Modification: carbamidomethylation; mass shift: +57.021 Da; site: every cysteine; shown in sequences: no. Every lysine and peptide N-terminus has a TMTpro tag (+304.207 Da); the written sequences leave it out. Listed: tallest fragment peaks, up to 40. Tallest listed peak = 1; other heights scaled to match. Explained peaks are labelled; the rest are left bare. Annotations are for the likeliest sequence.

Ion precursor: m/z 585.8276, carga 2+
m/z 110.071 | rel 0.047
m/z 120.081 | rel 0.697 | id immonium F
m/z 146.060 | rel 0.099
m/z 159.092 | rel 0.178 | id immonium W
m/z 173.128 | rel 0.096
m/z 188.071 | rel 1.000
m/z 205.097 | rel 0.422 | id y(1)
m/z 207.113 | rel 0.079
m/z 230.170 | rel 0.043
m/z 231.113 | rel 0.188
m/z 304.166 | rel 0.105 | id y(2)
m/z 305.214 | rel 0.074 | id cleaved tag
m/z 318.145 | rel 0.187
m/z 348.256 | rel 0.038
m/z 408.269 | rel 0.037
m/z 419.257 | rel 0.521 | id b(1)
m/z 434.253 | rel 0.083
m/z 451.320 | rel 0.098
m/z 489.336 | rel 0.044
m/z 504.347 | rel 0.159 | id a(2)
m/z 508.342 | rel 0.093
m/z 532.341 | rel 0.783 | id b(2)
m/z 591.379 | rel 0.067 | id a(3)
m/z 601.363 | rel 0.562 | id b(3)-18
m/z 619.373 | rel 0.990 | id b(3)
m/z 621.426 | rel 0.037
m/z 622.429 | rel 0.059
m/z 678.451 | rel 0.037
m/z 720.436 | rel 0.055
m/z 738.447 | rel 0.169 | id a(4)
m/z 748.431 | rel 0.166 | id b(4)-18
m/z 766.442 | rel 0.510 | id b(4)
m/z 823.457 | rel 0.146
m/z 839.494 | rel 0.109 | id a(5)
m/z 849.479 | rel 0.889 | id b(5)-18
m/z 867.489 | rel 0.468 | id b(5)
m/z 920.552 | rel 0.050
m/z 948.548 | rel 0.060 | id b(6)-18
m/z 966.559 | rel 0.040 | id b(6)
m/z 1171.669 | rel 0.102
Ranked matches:
  NISFTVW	confident, 99%
Modified residues: only the fixed ones
Chemical formula: C50[13C]7H84N10[15N]2O14
Monoisotopic mass: 1169.6405 Da
Precursor mass error: +0.1 ppm
Bonds covered: 6 of 6
Termini: one end was not made by the enzyme
Residues whose order the peaks leave open: none

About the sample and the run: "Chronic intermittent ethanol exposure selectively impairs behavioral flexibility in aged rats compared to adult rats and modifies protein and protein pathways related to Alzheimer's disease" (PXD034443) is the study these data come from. The sample comes from Rattus norvegicus. The sample: material: hippocampus; time: aged (70 weeks old at start); tmt mix: ethanol gavage and water gavage rats; fraction: 13. The digesting enzyme was trypsin. Analysis was carried out on Q Exactive HF.